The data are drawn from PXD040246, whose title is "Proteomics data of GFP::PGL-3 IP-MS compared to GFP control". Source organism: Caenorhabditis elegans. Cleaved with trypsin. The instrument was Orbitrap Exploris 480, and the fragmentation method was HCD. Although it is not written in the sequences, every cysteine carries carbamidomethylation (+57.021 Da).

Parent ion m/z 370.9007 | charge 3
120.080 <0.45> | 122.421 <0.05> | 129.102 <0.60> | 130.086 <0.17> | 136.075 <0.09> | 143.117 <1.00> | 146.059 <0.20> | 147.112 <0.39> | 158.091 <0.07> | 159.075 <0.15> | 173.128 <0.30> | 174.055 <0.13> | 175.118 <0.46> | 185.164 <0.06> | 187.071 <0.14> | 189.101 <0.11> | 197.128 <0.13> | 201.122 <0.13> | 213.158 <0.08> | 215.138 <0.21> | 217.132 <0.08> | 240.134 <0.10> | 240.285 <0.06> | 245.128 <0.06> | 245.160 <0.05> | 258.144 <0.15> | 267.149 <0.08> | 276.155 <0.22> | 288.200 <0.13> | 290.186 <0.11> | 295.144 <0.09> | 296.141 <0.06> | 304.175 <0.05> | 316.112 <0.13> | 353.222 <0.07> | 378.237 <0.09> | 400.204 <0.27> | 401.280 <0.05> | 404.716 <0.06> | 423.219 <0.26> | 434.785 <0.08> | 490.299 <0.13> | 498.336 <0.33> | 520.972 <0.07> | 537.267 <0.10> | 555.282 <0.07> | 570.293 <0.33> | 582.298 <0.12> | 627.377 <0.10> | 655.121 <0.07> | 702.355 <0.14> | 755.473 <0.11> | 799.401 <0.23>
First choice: IEIKEPILR
P(correct): 99%
Modifications: none
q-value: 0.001
Observed mass: 1109.680 Da
Order taken from the database: I1-E2
Matched peaks:
mz,ion
175.118,y1
498.336,y4
215.138,a2
288.200,y2
490.299,y8-H2O^2
755.473,y6
627.377,y5
378.237,y6^2
434.785,y7^2
158.091,y1-NH3
401.280,y3